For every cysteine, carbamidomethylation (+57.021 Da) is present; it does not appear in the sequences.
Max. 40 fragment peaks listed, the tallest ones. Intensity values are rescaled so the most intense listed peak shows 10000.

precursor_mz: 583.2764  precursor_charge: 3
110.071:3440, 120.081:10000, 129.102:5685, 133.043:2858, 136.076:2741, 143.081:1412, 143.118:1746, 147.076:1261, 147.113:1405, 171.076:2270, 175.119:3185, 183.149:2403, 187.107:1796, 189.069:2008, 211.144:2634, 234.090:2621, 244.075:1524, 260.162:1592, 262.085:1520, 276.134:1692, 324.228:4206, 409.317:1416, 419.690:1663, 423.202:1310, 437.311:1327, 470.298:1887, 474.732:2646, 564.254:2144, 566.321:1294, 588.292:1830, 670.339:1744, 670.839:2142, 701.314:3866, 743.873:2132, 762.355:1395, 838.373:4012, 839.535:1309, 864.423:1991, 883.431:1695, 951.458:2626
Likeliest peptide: CTFFQILHHTCQR, probability 0.99
Molecular formula: C76H114N24O20S2; Monoisotopic mass: 1746.8083 Da; Backbone bonds with an ion: 7 of 12; Neutral mass: 1746.807 Da; Residues the ladder does not order: C1-T2, F4-I6, T10-Q12
What each peak is: Imm-H at 110.071, Imm-F at 120.081, a1 at 133.043, y1 at 175.119, a2 at 234.090, b2-H2O at 244.075, b2 at 262.085, int(FQ) at 276.134, y6²⁺ at 419.690, int(FFQ) at 423.202, y4 at 564.254, y9-NH3²⁺ at 588.292, y10²⁺ at 670.339, y10²⁺ iso1 at 670.839, y5 at 701.314, y11²⁺ at 743.873, y6 at 838.373, y7 at 951.458

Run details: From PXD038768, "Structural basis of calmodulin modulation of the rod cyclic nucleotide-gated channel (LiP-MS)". organism=Bos taurus. Limited proteolysis coupled to mass spectrometry (LiP-MS) was used to map structural changes in the rod cyclic nucleotide-gated channel when it binds calmodulin, directly in native bovine rod outer segment membranes. Membrane suspensions were incubated with increasing amounts of calmodulin (0-3 ug) and briefly digested with proteinase K (LiP), or mock-treated with water as trypsin-only controls, in quadruplicates. Rod outer segments in LiP buffer, calmodulin titration, 5 min proteinase K or water, boiled, deoxycholate, TCEP/iodoacetamide, trypsin/Lys-C, C18 cleanup; Easy-nLC 1200 C18 120 min gradient, Orbitrap Exploris 480, 41-window DIA; pooled DDA for library. Experimental condition: material: rod outer segment membranes. Protease used: trypsin. The peptide ions were fragmented by HCD; the mass spectrometer was Orbitrap Exploris 480.